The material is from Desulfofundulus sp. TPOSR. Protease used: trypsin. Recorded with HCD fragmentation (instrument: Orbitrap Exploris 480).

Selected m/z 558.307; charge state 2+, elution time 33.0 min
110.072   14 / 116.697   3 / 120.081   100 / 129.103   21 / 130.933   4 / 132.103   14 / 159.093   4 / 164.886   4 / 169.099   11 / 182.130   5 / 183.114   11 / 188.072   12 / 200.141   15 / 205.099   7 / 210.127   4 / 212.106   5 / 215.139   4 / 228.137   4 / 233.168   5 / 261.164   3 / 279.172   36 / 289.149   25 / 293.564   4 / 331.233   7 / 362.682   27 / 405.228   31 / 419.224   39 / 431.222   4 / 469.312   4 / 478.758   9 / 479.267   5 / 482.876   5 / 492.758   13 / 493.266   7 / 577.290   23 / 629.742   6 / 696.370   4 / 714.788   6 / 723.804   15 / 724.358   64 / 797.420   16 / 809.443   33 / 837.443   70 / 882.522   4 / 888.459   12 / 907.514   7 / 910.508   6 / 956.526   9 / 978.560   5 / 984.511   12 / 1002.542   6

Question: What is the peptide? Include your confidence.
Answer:
#1 HARPDFIFL	99%

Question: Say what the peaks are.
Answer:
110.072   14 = imm. H / 116.697   3 = ? / 120.081   100 = imm. F / 129.103   21 = ? / 130.933   4 = ? / 132.103   14 = y(1) / 159.093   4 = ? / 164.886   4 = ? / 169.099   11 = ? / 182.130   5 = ? / 183.114   11 = ? / 188.072   12 = ? / 200.141   15 = ? / 205.099   7 = ? / 210.127   4 = ? / 212.106   5 = ? / 215.139   4 = ? / 228.137   4 = ? / 233.168   5 = ? / 261.164   3 = ? / 279.172   36 = y(2) / 289.149   25 = b(5)++ / 293.564   4 = ? / 331.233   7 = ? / 362.682   27 = b(6)++ / 405.228   31 = ? / 419.224   39 = b(7)++ / 431.222   4 = ? / 469.312   4 = ? / 478.758   9 = ? / 479.267   5 = ? / 482.876   5 = ? / 492.758   13 = b(8)++ / 493.266   7 = ? / 577.290   23 = b(5) / 629.742   6 = ? / 696.370   4 = ? / 714.788   6 = ? / 723.804   15 = ? / 724.358   64 = b(6) / 797.420   16 = ? / 809.443   33 = a(7) / 837.443   70 = b(7) / 882.522   4 = ? / 888.459   12 = ? / 907.514   7 = y(7) / 910.508   6 = ? / 956.526   9 = ? / 978.560   5 = y(8) / 984.511   12 = b(8) / 1002.542   6 = ?